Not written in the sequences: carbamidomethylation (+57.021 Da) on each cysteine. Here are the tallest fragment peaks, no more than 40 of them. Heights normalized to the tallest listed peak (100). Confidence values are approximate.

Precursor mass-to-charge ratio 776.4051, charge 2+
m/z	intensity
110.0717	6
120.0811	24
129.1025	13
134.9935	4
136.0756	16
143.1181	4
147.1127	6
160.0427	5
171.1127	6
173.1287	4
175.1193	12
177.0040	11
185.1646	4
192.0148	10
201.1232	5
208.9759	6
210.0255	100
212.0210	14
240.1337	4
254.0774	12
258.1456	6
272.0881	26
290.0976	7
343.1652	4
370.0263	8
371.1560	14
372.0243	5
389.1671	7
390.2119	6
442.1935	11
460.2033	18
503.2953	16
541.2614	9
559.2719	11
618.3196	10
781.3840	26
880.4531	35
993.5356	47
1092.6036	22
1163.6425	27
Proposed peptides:
* DSSVAVIVYDITNR [99%]
Modifications: none
Chemical formula: C67H110N18O24
Theoretical neutral mass: 1550.7940 Da
Bond coverage: 10 of 13
Protein: Rab6, RAB family GTPase (Rab6, D7FMQ4)
Location: 93-106
Order not fixed by the main ion series: D1-S3, T12-N13
What each peak is:
110.0717	6	unknown
120.0811	24	unknown
129.1025	13	unknown
134.9935	4	unknown
136.0756	16	imm(Y)
143.1181	4	int(VA-CO)
147.1127	6	unknown
160.0427	5	unknown
171.1127	6	int(VA)
173.1287	4	unknown
175.1193	12	y1
177.0040	11	unknown
185.1646	4	unknown
192.0148	10	unknown
201.1232	5	unknown
208.9759	6	unknown
210.0255	100	unknown
212.0210	14	unknown
240.1337	4	int(SVA-H2O)
254.0774	12	unknown
258.1456	6	int(SVA)
272.0881	26	b3-H2O
290.0976	7	b3
343.1652	4	unknown
370.0263	8	unknown
371.1560	14	b4-H2O
372.0243	5	unknown
389.1671	7	b4
390.2119	6	y3
442.1935	11	b5-H2O
460.2033	18	b5
503.2953	16	y4
541.2614	9	b6-H2O
559.2719	11	b6
618.3196	10	y5
781.3840	26	y6
880.4531	35	y7
993.5356	47	y8
1092.6036	22	y9
1163.6425	27	y10

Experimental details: The sample was prepared from Ectocarpus siliculosus. Conditions of this sample: strain: Ec32; material: histones from isolated nuclei; extract: acid-extracted histones, SDS-PAGE gel band, protease digest. Proteins were digested with trypsin. The instrument was Q Exactive HF-X, and the fragmentation method was HCD.